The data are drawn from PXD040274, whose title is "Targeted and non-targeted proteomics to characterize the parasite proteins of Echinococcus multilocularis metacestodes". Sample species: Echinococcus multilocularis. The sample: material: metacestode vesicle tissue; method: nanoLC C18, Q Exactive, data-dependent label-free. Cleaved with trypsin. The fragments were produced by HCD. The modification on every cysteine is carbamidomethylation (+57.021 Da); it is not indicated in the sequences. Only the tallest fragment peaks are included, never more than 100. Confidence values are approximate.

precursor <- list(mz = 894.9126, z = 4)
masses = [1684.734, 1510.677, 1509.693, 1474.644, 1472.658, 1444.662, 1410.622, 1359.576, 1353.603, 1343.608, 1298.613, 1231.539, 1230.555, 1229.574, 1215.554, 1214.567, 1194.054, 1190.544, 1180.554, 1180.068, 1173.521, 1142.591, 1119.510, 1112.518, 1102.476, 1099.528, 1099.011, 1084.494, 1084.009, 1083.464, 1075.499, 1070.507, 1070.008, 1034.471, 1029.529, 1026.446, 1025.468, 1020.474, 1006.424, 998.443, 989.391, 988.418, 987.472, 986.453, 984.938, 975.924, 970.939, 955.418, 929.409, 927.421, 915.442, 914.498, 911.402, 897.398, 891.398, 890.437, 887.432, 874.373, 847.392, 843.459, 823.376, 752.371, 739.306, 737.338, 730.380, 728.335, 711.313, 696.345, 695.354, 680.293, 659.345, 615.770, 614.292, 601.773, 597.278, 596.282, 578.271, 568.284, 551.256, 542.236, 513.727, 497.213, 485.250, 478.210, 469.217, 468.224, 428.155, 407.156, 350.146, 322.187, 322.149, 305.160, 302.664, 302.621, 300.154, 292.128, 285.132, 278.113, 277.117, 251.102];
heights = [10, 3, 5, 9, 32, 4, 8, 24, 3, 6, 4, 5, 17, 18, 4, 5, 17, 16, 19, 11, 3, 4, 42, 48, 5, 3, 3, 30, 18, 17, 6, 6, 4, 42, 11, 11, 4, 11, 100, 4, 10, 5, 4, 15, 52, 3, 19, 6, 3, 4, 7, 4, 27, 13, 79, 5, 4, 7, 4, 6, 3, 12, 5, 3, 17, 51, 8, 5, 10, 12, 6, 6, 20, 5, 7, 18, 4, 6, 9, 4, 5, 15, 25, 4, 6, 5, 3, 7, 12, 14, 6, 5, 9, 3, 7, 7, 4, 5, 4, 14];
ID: SSGYRPCFAGFEIPDHFVVGYALDYNEYFR
How sure: almost certain
Modifications: only the fixed ones; Precursor error: -0.9 ppm; Matched intensity: 71%; Cleavages seen: 21 of 29; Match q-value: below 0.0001; Species: Echinococcus multilocularis; Neutral mass: 3575.621 Da; Order taken from the database: S1-R5, P6-F8, P14-D15, F29-R30
Peak annotations:
- 322.187: y2
- 485.250: y3
- 614.292: y4
- 728.335: y5
- 891.398: y6
- 1006.424: y7
- 1119.510: y8
- 1190.544: y9
- 1353.603: y10
- 1410.622: y11
- 1509.693: y12
- 551.256: b5
- 478.210: b8^2+
- 1026.446: b9
- 513.727: b9^2+
- 1083.464: b10
- 542.236: b10^2+
- 615.770: b11^2+
- 1359.576: b12
- 680.293: b12^2+
- 1472.658: b13
- 1684.734: b15
- 911.402: b16^2+
- 984.938: b17^2+
- 1034.471: b18^2+
- 1084.009: b19^2+
- 1112.518: b20^2+
- 1194.054: b21^2+
- 1229.574: b22^2+
- 1343.608: b24^2+
- 305.160: y2-17
- 468.224: y3-17
- 596.282: y4-18
- 711.313: y5-17
- 874.373: y6-17
- 988.418: y7-18
- 989.391: y7-17
- 1102.476: y8-17
- 1173.521: y9-17
- 975.924: b17-18^2+
- 1025.468: b18-18^2+
- 1075.499: b19-17^2+
- 998.443: a9
- 1444.662: a13
- 277.117: int(FE)
- 278.113: int(YN)
- 285.132: int(HF)
- 292.128: int(GYA)
- 300.154: int(ALD)
- 350.146: int(PDH)
- 407.156: int(YNE)
- 497.213: int(PDHF)
- 695.354: int(PDHFVV)